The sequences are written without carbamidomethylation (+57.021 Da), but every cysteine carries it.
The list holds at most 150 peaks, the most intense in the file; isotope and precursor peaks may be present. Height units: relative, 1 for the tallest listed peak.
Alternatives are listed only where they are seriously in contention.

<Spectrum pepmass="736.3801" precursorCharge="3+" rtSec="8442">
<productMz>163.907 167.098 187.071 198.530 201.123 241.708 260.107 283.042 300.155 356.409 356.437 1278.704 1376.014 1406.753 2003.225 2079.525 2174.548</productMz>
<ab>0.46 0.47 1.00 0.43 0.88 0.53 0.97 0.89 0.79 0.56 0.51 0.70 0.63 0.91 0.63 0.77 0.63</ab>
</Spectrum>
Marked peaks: 1406.753 -> y12+; 187.071 -> b2+ +AD; 300.155 -> b3+ +L
Putative peptide: ADLEMQIEGLQDELAYLKK
Reliability: 0.60

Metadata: Source species: Sparus aurata. Conditions of this sample: material: liver; trial: overcrowding; time: 54 days. Digestion protease: trypsin. Note that the instrument was Q Exactive.